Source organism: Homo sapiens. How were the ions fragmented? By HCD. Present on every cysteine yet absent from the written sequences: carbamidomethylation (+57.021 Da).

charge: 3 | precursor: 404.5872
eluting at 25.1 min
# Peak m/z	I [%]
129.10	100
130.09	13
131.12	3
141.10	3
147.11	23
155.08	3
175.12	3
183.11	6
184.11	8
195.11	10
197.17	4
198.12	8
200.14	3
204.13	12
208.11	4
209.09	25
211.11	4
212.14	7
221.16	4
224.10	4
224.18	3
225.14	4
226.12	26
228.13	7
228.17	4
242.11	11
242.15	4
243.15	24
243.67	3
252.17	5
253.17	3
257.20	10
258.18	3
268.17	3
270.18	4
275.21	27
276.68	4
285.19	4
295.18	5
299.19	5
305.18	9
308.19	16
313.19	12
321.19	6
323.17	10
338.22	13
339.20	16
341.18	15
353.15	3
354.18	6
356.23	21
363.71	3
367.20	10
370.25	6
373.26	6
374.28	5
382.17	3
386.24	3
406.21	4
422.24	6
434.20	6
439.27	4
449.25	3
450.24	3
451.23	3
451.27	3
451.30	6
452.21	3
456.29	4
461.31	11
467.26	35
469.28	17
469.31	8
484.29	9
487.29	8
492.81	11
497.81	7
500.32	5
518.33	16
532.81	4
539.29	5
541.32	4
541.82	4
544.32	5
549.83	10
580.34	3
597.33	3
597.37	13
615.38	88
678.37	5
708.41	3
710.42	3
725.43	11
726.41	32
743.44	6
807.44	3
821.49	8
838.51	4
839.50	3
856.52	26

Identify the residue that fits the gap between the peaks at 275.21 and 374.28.
The two peaks differ by 99.07; this matches valine (V), residue mass 99.07.

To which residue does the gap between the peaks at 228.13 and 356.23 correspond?
A residue mass of 128.09, that of lysine (K), matches the observed gap of 128.10.

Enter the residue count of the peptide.
11 amino acid residues.

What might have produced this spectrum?
INKLQPGSVKK (firm, 99%)

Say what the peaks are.
m/z 129.10: y1-H2O+
m/z 130.09: y1-NH3+
m/z 147.11: y1+
m/z 155.08: int. PG
m/z 198.12: int. QP-CO
m/z 200.14: a2+
m/z 211.11: b2-NH3+
m/z 224.10: int. PGS-H2O
m/z 226.12: int. QP
m/z 228.13: b2+
m/z 228.17: int. VK
m/z 242.11: int. PGS
m/z 242.15: int. LQ
m/z 243.15: int. NK
m/z 257.20: y2-H2O+
m/z 258.18: y2-NH3+
m/z 275.21: y2+
m/z 299.19: b5++
m/z 308.19: y6++
m/z 338.22: b3-H2O+
m/z 339.20: b3-NH3+
m/z 341.18: int. PGSV
m/z 356.23: b3+
m/z 363.71: y7-NH3++
m/z 370.25: int. KLQ
m/z 374.28: y3+
m/z 451.30: b4-H2O+
m/z 461.31: y4+
m/z 469.28: b9++
m/z 469.31: b4+
m/z 484.29: int. NKLQ
m/z 492.81: y9++
m/z 500.32: y5-H2O+
m/z 518.33: y5+
m/z 541.32: y10-NH3++
m/z 541.82: y10-NH3++ isotope
m/z 549.83: y10++
m/z 580.34: b5-NH3+
m/z 597.37: b5+
m/z 615.38: y6+
m/z 725.43: y7-H2O+
m/z 726.41: y7-NH3+
m/z 743.44: y7+
m/z 838.51: y8-H2O+
m/z 839.50: y8-NH3+
m/z 856.52: y8+

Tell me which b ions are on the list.
b2, b3, b4, b5 and b9.